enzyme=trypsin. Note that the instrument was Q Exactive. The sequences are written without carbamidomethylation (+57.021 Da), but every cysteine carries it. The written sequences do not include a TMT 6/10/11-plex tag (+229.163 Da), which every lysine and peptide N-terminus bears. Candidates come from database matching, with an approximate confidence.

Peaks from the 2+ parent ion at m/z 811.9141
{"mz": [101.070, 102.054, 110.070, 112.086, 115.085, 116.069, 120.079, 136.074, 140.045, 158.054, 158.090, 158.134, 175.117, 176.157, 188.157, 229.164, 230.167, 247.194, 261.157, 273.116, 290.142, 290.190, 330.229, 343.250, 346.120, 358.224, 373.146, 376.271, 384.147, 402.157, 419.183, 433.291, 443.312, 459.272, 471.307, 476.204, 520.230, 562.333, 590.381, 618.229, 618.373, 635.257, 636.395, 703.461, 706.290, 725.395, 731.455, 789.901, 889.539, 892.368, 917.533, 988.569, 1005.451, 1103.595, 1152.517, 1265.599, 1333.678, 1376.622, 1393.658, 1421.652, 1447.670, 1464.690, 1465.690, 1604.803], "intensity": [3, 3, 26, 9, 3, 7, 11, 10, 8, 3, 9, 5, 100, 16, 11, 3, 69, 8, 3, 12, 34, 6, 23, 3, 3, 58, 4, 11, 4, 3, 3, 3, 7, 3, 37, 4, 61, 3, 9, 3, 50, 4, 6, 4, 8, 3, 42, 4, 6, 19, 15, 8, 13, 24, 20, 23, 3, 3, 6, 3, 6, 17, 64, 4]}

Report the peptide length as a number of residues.
It contains 11 residues.

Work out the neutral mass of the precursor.
Multiplying (m/z − 1.00728) by 2 gives a neutral mass of 1621.814 Da.

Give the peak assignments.
175.12 (y1), 290.14 (y2), 419.18 (y3), 520.23 (y4), 635.26 (y5), 706.29 (y6), 892.37 (y7), 1005.45 (y8), 1152.52 (y9), 1265.60 (y10), 358.22 (b1), 471.31 (b2), 618.37 (b3), 731.46 (b4), 917.53 (b5), 988.57 (b6), 1103.60 (b7), 1333.68 (b9), 158.09 (y1-NH3), 273.12 (y2-NH3), 402.16 (y3-NH3), 618.23 (y5-NH3), 330.23 (a1), 443.31 (a2), 590.38 (a3), 703.46 (a4), 889.54 (a5), 261.16 (int LF), 346.12 (int DTE), 373.15 (int WAD), 101.07 (Imm-Q), 102.05 (Imm-E), 112.09 (Imm-R-NH3), 120.08 (Imm-F), 230.17 (cleaved tag)

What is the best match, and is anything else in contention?
QLFLWADTEDR - 99%

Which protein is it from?
Vacuolar protein sorting-associated protein VTA1 homolog (NEMVEDRAFT_v1g94572, A7RV00), residues 91 to 101.

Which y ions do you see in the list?
y1, y2, y3, y4, y5, y6, y7, y8, y9 and y10.

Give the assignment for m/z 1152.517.
The annotation at m/z 1152.517 is y9, which stands for the last 9 residues (FLWADTEDR), charge 1+.

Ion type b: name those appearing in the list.
b1, b2, b3, b4, b5, b6, b7 and b9.